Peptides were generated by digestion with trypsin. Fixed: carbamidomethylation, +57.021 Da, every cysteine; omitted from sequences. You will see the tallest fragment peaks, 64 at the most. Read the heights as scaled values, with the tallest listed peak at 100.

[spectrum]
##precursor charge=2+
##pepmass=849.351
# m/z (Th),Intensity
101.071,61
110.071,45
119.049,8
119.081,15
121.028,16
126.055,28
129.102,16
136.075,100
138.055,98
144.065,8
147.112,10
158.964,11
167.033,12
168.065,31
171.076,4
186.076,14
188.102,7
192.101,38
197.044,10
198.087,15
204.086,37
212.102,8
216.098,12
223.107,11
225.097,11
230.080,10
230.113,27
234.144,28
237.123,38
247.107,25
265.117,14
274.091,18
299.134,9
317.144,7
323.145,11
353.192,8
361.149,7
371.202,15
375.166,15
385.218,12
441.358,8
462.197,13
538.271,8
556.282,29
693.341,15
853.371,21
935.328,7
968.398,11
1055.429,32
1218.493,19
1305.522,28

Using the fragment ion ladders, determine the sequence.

The precursor m/z of 849.351 at charge 2+ translates to a neutral mass of 1696.687 Da.

y ions: C-terminus first, starting mass water plus a proton (19.018):
y1 147.112: +128.094 = K
y2 234.144: +87.032 = S
y3 371.202: +137.058 = H
y5 556.282: +185.080 = perhaps A + N, or G + Q (order unknown)
y6 693.341: +137.059 = H
y7 853.371: +160.030 = C(+57.02)
y8 968.398: +115.027 = possibly D
y9 1055.429: +87.031 = S
y10 1218.493: +163.064 = Y
y11 1305.522: +87.029 = S
Going from the last y ion to the whole peptide (MH+): 392.17 = unidentified residues

These steps get as far as [gap 392.17]SYS[gap 115.027]CH[gap 185.080]HSK, leaving the gaps open.

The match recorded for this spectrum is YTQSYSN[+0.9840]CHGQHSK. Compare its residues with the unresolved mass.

The gap of 392.17 is YTQ, calculated 392.170.
The gap of 115.027 is N[+0.9840], calculated 115.027.
The gap of 185.080 is GQ, calculated 185.080.
Calculated mass 1696.690 Da; observed 1696.687 Da.

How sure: 0.99
What each peak is: immonium Q at 101.071, immonium H at 110.071, y_1-H2O at 129.102, immonium Y at 136.075, y_1 at 147.112, internal-QS-CO at 188.102, internal-QS-H2O at 198.087, internal-TQ-H2O at 212.102, internal-QS at 216.098, internal-HS at 225.097, internal-TQ at 230.113, y_2 at 234.144, a_2 at 237.123, b_2-H2O at 247.107, b_2 at 265.117, internal-TQS-H2O at 299.134, internal-TQS at 317.144, internal-HGQ at 323.145, y_3-H2O at 353.192, y_3 at 371.202, b_3-H2O at 375.166, b_4-H2O at 462.197, y_5-H2O at 538.271, y_5 at 556.282, y_6 at 693.341, y_7 at 853.371, y_8 at 968.398, y_9 at 1055.429, y_10 at 1218.493, y_11 at 1305.522